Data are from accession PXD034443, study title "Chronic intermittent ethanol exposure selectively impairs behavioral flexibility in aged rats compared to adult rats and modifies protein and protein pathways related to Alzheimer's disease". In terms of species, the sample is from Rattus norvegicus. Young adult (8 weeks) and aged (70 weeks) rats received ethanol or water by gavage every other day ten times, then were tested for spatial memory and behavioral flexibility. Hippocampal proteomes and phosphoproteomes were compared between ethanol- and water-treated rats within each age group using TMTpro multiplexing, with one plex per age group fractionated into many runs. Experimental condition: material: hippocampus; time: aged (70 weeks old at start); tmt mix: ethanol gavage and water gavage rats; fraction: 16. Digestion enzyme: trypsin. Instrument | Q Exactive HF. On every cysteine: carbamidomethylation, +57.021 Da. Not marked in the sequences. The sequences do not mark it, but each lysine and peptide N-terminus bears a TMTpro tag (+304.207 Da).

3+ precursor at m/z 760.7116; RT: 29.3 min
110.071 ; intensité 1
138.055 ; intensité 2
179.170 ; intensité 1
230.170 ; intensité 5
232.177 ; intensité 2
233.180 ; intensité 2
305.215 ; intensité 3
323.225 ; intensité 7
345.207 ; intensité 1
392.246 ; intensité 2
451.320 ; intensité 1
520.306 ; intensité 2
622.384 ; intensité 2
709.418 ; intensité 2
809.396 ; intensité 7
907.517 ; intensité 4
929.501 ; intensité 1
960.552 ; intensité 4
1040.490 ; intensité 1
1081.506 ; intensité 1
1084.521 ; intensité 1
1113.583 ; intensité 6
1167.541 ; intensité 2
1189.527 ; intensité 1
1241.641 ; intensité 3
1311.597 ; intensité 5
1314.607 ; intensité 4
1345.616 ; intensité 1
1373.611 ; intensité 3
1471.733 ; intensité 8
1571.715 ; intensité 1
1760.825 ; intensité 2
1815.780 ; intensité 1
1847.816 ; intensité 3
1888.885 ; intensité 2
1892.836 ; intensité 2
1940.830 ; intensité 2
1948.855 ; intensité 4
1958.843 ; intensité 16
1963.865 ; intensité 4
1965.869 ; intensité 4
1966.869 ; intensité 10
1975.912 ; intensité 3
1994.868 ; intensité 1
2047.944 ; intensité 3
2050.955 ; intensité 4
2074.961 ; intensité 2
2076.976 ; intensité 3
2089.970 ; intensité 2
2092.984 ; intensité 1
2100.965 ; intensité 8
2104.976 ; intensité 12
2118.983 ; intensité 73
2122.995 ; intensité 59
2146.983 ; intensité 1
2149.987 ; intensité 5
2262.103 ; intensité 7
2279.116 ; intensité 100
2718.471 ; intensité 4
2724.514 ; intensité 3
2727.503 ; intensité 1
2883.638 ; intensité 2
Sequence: not identified
Precursor neutral mass: 2279.113 Da